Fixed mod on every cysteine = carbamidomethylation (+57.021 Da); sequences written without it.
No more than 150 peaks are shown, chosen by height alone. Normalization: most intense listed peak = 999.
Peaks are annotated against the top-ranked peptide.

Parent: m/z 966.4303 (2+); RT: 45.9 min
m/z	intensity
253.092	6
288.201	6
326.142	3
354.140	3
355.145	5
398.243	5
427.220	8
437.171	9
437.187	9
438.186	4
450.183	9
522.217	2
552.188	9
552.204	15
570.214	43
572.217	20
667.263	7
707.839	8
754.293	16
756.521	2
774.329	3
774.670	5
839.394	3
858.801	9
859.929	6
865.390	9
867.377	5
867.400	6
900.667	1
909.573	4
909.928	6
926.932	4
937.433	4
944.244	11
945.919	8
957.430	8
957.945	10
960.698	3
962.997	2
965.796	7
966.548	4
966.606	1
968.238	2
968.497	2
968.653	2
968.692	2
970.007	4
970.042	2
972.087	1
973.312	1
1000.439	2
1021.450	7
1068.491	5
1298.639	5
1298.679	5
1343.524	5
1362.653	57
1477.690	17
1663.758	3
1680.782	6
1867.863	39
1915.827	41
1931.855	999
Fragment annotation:
253.092,b2
288.201,y2
326.142,a3
354.140,b3
437.171,b4-H2O
552.204,b5-H2O
570.214,b5
667.263,b6
754.293,b7
839.394,a8
867.377,b8
957.430,precursor-H2O^2
1362.653,y12
1477.690,y13
1931.855,precursor
Sequence: DHTTDPSLEEM[+15.9949]TEAALR, probability 0.60; else something unlisted, probability 0.40
Measured neutral mass: 1930.846 Da

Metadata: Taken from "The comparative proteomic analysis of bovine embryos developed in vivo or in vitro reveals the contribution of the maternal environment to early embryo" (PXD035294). This sample is of Bos taurus origin. Protease: trypsin. The mass spectrometer used for acquisition was timsTOF.